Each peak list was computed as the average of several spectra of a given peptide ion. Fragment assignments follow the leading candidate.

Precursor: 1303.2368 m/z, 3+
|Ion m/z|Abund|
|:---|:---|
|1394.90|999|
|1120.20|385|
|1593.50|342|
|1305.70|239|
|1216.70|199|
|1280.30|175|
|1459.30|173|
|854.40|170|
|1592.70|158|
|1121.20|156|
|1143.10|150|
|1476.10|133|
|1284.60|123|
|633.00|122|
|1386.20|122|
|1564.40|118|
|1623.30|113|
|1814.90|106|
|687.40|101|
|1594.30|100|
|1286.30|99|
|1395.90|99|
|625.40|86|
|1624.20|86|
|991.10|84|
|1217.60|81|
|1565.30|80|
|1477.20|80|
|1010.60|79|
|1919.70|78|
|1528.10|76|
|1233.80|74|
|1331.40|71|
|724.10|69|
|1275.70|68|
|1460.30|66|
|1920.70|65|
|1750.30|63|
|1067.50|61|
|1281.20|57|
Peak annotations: y5 at 625.40; y7 at 854.40; y21++ at 1143.10; y22++ at 1216.70; y25++ at 1394.90; y26++ at 1459.30; y28++ at 1564.40; y29++ at 1592.70; b5 at 724.10; b8 at 991.10; b9 at 1120.20; b10 at 1280.30; b13 at 1623.30; b21++ at 1233.80; b27++ at 1528.10; b31++ at 1750.30; y24-H2O++ at 1305.70; b32-H2O++ at 1814.90; b9 isotope at 1121.20; b10 isotope at 1281.20; b13 isotope at 1624.20
Sequence: C(pyrocam)PC(cam)C(cam)YGPLEC(cam)PVFPTELAFALDTSEGVTQDTFSR 90%

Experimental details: This sample is of Rattus norvegicus origin. The method of fragmentation was CID. MS2 resolution: low (0.5 m/z tolerance).